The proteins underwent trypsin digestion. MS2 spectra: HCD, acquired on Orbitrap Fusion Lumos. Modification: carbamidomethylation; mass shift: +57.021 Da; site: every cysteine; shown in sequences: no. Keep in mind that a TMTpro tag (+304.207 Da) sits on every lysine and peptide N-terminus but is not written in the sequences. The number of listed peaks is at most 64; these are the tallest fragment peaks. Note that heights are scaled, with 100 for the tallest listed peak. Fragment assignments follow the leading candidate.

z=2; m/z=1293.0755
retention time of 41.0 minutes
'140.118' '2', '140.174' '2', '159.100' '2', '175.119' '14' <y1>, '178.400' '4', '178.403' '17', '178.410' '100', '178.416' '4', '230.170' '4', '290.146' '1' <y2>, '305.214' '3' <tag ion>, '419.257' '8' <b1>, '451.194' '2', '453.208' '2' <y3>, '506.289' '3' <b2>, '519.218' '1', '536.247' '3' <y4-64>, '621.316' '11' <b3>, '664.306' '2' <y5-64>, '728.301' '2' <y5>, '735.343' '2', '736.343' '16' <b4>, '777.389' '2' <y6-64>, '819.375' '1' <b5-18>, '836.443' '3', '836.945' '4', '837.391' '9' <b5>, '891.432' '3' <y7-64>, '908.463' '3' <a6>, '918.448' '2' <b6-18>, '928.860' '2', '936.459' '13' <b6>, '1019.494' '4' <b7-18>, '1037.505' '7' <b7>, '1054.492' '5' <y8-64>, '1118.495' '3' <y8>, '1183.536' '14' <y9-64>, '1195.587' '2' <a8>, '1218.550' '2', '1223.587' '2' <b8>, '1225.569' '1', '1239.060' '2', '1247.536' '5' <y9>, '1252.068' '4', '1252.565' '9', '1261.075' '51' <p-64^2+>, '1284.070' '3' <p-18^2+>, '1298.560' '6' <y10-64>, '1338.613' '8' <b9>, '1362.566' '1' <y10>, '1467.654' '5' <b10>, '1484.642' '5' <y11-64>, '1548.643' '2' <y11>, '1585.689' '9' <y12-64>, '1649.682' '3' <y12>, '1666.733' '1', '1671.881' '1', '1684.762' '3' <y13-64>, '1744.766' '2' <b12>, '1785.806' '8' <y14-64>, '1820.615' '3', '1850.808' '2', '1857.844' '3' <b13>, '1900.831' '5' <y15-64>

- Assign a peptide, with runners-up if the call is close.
  * NSDDTVTWDEYNIQM[Oxidation]YDR	near certain

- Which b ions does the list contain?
  b1, b2, b3, b4, b5, b6, b7, b8, b9, b10, b12 and b13.

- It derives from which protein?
  Reticulocalbin-2 (RCN2, Q14257), residues 112 to 129.